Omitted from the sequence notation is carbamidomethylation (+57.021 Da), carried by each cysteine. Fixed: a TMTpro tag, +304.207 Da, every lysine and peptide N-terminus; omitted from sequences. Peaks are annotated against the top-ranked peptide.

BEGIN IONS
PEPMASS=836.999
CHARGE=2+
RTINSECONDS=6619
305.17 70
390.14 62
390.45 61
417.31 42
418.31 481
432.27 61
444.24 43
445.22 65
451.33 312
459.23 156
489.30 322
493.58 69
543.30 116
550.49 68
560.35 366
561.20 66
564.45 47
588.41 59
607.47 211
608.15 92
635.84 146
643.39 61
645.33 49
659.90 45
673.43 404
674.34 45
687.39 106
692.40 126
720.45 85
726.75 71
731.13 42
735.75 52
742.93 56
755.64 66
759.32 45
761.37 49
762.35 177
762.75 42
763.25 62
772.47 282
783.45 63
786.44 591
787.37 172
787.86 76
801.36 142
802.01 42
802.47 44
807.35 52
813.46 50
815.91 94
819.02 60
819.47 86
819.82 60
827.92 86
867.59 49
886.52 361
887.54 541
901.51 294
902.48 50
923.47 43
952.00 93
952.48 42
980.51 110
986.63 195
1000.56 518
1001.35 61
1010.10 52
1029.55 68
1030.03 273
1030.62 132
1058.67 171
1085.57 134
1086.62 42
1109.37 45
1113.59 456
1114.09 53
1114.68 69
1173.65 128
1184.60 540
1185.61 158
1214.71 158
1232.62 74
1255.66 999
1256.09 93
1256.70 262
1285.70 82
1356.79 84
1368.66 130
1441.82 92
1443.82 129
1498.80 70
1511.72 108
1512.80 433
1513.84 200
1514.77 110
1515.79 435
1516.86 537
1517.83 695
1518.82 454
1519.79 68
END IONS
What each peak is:
y_5 459.23
y_6 +E 588.41
y_7 +V 687.39
y_8 +V 786.44
y_9 +D 901.51
y_9++ 451.33
y_10 +V 1000.56
y_11 +L 1113.59
y_12 +A 1184.60
y_13 +A 1255.66
b_1 +L 418.31
b_2 +A 489.30
b_3 +A 560.35
b_4 +L 673.43
b_5 +V 772.47
b_6 +D 887.54
b_7 +V 986.63
b_8 +V 1085.57
b_9 +E 1214.71
b_10 +A 1285.70
b_11 +A 1356.79
b_13 +AA 1498.80
precursor-H2O++ 827.92
b_3 M+1 561.20
b_4 M+1 674.34
y_8 M+1 787.37
y_9 M+1 902.48
b_8 M+1 1086.62
y_12 M+1 1185.61
Match: LAALVDVVEAAAAR
Estimated probability: 0.99
Modified residues: only the fixed ones; Chemical formula: C68[13C]7H130N18[15N]2O22; Explained intensity: 48%; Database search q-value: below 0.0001; Taxon: Streptomyces formicae; Residues the ladder does not order: none

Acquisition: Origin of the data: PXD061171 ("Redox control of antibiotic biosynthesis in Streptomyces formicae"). The sample was prepared from Streptomyces formicae. Experimental condition: material: whole-cell biomass; medium: SFM agar; time: 5 days growth. enzyme=trypsin. MS instrument: Orbitrap Eclipse | fragmentation: CID. MS2 resolution: low (0.5 m/z tolerance).